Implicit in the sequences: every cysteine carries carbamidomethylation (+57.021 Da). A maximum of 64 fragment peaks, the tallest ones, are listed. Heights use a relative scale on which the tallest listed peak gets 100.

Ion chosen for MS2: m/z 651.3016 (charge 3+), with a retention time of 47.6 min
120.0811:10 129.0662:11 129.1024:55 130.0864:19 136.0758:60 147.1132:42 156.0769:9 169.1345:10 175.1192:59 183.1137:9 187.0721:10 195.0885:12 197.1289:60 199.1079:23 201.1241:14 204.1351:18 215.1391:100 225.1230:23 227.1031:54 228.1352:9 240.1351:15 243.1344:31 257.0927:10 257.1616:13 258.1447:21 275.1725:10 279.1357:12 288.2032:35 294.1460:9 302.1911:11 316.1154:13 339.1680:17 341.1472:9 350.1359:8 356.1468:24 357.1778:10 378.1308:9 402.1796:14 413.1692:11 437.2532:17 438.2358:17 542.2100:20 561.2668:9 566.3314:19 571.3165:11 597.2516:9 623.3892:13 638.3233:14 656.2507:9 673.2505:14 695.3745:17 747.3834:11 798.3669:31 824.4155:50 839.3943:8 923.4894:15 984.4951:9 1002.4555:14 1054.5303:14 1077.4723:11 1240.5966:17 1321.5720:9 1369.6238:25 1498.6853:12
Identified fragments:
y1 +K	147.1132
y2 +Q	275.1725
y3 +Y	438.2358
y4 +K	566.3314
y5 +E	695.3745
y6 +E	824.4155
y7 +V	923.4894
y8 +M	1054.5303
y10 +GE	1240.5966
y11 +E	1369.6238
y12 +E	1498.6853
y13^2+ +P	798.3669
b2 +EL	243.1344
b3 +N	357.1778
y1-H2O	129.1024
y1-NH3	130.0864
y2-H2O	257.1616
y2-NH3	258.1447
b2-H2O	225.1230
b3-H2O	339.1680
a2	215.1391
internal-EG	187.0721
internal-PE-CO	199.1079
internal-PE	227.1031
internal-LN	228.1352
internal-EEG	316.1154
internal-NPE	341.1472
internal-PEE	356.1468
internal-PEEG	413.1692
internal-PEEGE	542.2100
internal-PEEGEM	673.2505
Imm-Y	136.0758
Suggested sequence: ELNPEEGEMVEEKYQK
P(correct): 99%
Modified residues: none
Chemical formula: C83H130N20O32S
Calculated monoisotopic mass: 1950.8881 Da
Error: -2.6 ppm
Share of listed intensity explained: 63%
Species: Homo sapiens
Measured neutral mass: 1950.883 Da

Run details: The sample derives from Homo sapiens. Experimental condition: clinical group: histologically normal; time: fetal; material: heart; extract: basic reversed-phase peptide fractionation; method: basic reversed-phase fractionation, LTQ Orbitrap Elite; fraction: 15. Enzyme: trypsin. Acquired with HCD fragmentation.